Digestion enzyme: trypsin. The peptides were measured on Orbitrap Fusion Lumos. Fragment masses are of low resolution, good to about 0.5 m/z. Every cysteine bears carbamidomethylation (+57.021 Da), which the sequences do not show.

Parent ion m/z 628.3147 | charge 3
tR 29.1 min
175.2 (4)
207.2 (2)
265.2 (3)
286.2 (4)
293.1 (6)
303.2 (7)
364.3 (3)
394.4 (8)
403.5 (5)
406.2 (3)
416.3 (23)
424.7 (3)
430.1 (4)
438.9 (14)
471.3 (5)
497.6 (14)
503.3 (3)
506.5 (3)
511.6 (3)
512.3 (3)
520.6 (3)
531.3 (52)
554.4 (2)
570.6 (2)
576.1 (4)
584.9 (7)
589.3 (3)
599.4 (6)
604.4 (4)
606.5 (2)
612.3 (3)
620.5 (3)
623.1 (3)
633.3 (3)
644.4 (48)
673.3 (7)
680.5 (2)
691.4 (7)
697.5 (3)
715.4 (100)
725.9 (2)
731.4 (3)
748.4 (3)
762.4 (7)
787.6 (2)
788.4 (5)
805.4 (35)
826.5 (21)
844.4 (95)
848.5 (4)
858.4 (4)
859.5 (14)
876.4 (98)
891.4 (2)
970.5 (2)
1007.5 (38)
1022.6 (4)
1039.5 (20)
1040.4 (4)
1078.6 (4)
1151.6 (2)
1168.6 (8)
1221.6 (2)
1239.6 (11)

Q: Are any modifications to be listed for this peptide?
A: No, there is none to report.

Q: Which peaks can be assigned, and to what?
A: y1+ +R 175.2; y2+ +Q 303.2; y3+ +I 416.3; y4+ +D 531.3; y5+ +L 644.4; y6+ +A 715.4; y7+ +E 844.4; y8+ +Y 1007.5; y9+ +A 1078.6; b4+ 406.2; b5+ +P 503.3; b6+ +T 604.4; b7+ +S 691.4; b8+ +N 805.4; b8++ 403.5; b9+ +A 876.4; b9++ 438.9; b10+ +Y 1039.5; b11+ +E 1168.6; b12+ +A 1239.6; b12++ 620.5; y2-NH3+ 286.2; y6-H2O+ 697.5; y7-H2O+ 826.5; b7-H2O+ 673.3; b8-NH3+ 788.4; b8-H2O++ 394.4; b9-H2O+ 858.4; b9-NH3+ 859.5; b10+ 13C 1040.4

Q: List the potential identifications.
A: GGYKPTSNAYEALDIQR
Reliability: 99%

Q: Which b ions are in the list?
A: b4, b5, b6, b7, b8, b9, b10, b11 and b12.

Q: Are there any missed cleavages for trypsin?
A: Zero.